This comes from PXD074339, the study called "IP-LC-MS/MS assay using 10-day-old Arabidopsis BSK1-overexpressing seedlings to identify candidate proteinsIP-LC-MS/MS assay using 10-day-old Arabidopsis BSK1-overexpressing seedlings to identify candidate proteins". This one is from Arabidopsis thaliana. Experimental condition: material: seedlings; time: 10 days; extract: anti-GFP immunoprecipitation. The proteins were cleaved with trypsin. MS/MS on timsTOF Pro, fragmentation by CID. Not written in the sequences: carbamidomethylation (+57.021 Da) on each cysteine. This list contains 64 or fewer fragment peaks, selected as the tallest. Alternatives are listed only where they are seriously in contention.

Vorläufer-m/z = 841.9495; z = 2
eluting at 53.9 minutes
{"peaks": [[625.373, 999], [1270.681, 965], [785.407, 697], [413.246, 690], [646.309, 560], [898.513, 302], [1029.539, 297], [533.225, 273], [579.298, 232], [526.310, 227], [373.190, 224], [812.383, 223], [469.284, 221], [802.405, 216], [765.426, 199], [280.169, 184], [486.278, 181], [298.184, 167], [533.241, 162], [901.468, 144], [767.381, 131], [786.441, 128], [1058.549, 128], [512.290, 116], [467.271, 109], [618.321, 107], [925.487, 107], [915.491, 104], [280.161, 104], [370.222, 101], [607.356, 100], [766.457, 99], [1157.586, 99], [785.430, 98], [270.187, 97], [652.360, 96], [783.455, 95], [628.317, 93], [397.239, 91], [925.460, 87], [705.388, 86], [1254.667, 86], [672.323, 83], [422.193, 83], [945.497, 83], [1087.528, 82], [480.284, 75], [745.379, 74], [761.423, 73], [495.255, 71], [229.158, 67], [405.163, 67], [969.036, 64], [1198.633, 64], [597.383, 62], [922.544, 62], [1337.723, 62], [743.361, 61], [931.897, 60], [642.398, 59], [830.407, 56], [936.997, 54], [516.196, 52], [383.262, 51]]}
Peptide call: IQQVGVCPFQIPSIP, confident, 99%
Mods: only the fixed ones
Calculated mass: 1681.8862 Da
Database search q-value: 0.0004
Stretches of unproven order: I1-V4, P8-F9, P12-S13, I14-P15
Ions assigned:
y2: 229.158
y3-H2O: 298.184
internal PFQ: 373.190
internal CPF: 405.163
y4: 413.246
b4: 469.284
internal PFQI: 486.278
b5: 526.310
internal CPFQ: 533.225
a6: 597.383
b6: 625.373
y7-H2O: 783.455
b7: 785.407
y8: 898.513
b9: 1029.539
y9: 1058.549
b10: 1157.586
b11: 1270.681